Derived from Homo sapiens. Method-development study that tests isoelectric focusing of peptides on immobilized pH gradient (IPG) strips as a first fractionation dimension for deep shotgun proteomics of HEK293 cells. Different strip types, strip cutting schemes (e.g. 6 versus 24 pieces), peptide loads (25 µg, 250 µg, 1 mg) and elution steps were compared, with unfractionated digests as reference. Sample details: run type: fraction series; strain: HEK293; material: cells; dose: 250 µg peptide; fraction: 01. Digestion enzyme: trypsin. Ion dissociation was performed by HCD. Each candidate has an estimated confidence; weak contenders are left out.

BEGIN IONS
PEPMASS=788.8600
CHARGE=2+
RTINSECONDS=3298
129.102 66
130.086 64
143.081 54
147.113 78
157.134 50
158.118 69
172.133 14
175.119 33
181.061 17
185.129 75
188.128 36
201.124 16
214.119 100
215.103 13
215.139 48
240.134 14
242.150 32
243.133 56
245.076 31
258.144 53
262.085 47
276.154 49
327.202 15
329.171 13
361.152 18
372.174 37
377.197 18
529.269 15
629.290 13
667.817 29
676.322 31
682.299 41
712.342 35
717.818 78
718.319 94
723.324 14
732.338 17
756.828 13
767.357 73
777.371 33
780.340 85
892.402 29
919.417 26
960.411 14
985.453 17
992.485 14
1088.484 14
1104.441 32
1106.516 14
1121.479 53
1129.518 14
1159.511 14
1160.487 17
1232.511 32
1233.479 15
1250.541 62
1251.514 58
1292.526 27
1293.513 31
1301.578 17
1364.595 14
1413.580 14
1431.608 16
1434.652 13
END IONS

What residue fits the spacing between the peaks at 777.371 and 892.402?
The spacing of 115.031 matches aspartate (D), whose residue mass is 115.027.

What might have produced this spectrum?
1. [Carbamyl]-VALENDDRSEEEK: 99%

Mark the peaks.
b2: 214.119
y12^2 13C: 718.319
precursor-NH3^2: 780.340
y1: 147.113
y12^2: 717.818
y1-H2O: 129.102
y1-NH3: 130.086
b1: 143.081
y2-H2O: 258.144
y9: 1121.479
y2: 276.154
y11^2: 682.299
y6: 777.371
y10-H2O: 1232.511
y9-NH3: 1104.441
y7: 892.402
b11: 1301.578
y10-NH3: 1233.479
b3: 327.202
b12-NH3: 1413.580
y12: 1434.652

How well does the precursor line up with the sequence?
Against the calculated m/z of 788.8579, the error is +2.7 ppm.